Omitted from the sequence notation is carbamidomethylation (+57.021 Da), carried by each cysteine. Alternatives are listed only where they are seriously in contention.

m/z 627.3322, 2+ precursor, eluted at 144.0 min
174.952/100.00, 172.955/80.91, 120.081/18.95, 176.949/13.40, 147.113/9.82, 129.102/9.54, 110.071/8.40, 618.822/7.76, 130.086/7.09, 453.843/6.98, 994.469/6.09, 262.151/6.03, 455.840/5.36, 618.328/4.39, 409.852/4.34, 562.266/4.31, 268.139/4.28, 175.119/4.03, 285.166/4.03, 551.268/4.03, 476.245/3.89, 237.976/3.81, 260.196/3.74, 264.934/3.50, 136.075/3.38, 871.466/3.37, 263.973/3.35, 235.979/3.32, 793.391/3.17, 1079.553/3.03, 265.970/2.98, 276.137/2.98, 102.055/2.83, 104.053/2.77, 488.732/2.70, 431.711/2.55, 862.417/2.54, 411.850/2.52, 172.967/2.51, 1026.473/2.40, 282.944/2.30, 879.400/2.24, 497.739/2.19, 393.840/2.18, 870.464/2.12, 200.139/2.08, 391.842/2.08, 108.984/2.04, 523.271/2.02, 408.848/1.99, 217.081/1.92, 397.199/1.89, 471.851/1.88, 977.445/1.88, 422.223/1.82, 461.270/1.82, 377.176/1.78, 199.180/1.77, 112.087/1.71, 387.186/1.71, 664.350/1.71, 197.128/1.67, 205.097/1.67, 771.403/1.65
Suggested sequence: QRHEIESNLK
Est. probability: 0.99
Matched intensity: 24%; Bonds covered: 7 of 9
Annotated peaks:
102.06	imm. E
110.07	imm. H
112.09	imm. R-NH3
129.10	y1-H2O
130.09	y1-NH3
147.11	y1
260.20	y2
268.14	b2-NH3
285.17	b2
397.20	b6 2+
422.22	b3
431.71	b7-H2O 2+
461.27	y4
476.25	y8-H2O 2+
488.73	b8-H2O 2+
497.74	b8 2+
523.27	a4
551.27	b4
618.33	parent-H2O 2+
618.82	parent-NH3 2+
664.35	b5
793.39	b6
862.42	b7-H2O
977.45	b8-NH3
994.47	b8

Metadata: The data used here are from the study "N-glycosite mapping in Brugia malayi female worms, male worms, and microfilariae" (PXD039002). Taxonomy: Brugia malayi. Recorded for this sample: material: whole worms; time: adult male; treatment: PNGase F deglycosylation in 18O water; extract: total tryptic peptides (no enrichment). Proteins were digested with trypsin. The instrument used was Q Exactive.